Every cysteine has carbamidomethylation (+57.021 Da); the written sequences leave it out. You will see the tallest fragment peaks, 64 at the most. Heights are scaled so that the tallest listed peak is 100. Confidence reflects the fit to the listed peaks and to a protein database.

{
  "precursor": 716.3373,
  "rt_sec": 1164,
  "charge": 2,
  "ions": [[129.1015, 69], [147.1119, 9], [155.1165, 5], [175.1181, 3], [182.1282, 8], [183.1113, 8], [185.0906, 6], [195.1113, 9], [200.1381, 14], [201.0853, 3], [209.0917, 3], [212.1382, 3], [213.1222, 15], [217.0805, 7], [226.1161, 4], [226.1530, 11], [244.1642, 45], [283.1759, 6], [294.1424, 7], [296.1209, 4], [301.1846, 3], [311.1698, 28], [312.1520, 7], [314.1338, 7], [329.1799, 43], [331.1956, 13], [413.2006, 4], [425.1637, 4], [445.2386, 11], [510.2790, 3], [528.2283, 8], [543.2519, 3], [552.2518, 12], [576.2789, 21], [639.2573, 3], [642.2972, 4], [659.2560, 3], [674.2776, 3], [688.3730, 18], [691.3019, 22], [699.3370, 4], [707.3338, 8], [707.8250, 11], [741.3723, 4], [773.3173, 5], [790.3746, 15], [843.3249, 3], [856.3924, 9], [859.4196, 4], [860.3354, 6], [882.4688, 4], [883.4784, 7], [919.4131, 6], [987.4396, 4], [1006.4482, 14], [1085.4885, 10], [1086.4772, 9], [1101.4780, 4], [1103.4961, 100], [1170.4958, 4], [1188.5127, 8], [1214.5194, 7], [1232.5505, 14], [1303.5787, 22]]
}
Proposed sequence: KAEPSEVDMNSPK
Posterior probability: 99%
Modifications: none
Explained intensity: 82%
Organism: Homo sapiens
Residues whose order the peaks leave open: none
Peak identities: y_1-H2O 129.10 | y_1 147.11 | b_2-H2O 182.13 | b_2-NH3 183.11 | internal-PS 185.09 | b_2 200.14 | internal-AE 201.09 | internal-SE 217.08 | y_2-H2O 226.15 | y_2 244.16 | internal-EPS-H2O 296.12 | a_3 301.18 | b_3-H2O 311.17 | b_3-NH3 312.15 | internal-EPS 314.13 | b_3 329.18 | y_3 331.20 | internal-PSEV 413.20 | y_4 445.24 | internal-PSEVD 528.23 | y_10-H2O^2 543.25 | y_10^2 552.25 | y_5 576.28 | y_6-NH3 674.28 | y_6 691.30 | precursor-H2O^2 707.33 | precursor-NH3^2 707.83 | b_7 741.37 | y_7 790.37 | b_8 856.39 | y_8 919.41 | b_9 987.44 | y_9 1006.45 | y_10-H2O 1085.49 | y_10-NH3 1086.48 | b_10 1101.48 | y_10 1103.50 | b_11-H2O 1170.50 | b_11 1188.51 | y_11-H2O 1214.52 | y_12 1303.58

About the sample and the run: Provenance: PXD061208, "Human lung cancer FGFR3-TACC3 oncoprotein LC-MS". Source species: Homo sapiens. RIPA lysis, anti-FLAG M2 bead immunoprecipitation, FASP trypsin digestion; nanoLC (C18, 60 min gradient) on Orbitrap Exploris 480 with FAIMS (-40/-60 V), DDA HCD, label-free. Sample details: strain: A549; material: cell lysate immunoprecipitate; extract: anti-FLAG immunoprecipitation. Enzyme: trypsin. The peptide ions were fragmented by HCD; the mass spectrometer was Orbitrap Exploris 480.